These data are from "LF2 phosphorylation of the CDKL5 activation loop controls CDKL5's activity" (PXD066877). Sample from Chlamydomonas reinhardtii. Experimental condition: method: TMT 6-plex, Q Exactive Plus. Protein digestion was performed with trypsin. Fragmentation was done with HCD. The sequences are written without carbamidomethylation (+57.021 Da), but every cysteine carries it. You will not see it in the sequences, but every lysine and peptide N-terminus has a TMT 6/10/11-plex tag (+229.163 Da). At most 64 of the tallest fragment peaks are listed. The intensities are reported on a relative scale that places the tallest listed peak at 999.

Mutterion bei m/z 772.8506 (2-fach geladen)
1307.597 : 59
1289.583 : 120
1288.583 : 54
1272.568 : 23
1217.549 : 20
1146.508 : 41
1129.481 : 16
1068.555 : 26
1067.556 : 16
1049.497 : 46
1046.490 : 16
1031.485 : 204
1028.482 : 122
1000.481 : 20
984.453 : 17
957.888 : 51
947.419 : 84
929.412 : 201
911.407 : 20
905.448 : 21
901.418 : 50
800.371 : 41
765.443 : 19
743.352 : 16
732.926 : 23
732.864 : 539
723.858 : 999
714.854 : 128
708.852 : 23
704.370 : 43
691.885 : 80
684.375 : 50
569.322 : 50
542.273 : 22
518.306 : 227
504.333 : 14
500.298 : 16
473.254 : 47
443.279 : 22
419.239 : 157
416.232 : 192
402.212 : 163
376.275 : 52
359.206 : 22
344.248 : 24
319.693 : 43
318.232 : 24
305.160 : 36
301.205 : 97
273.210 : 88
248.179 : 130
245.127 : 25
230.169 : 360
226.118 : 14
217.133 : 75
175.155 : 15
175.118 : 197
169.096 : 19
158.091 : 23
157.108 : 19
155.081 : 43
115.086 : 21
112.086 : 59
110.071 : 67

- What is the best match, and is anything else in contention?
  ADGS(+79.97)NSGEVPFR
Confidence in the match: 0.95
Runners-up: ADGSNS(+79.97)GEVPFR [0.05]

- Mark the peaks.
  y1+ 175.118 | y3+ 419.239 | y4+ 518.306 | y6+ 704.370 | y8+ 905.448 | b1+ 301.205 | b2+ 416.232 | b3+ 473.254 | y1-H2O+ 157.108 | y1-NH3+ 158.091 | y2-NH3+ 305.160 | y3-NH3+ 402.212 | y4-H2O+ 500.298 | y10-H3PO4+ 1031.485 | y11-H3PO4+ 1146.508 | b4-H3PO4+ 542.273 | b6-H3PO4+ 743.352 | b7-H3PO4+ 800.371 | b8-H3PO4+ 929.412 | b9-H3PO4+ 1028.482 | a1+ 273.210 | precursor-H3PO4++ 723.858 | int PF-CO 217.133 | int PF 245.127 | Imm-R-NH3 112.086 | cleaved tag 230.169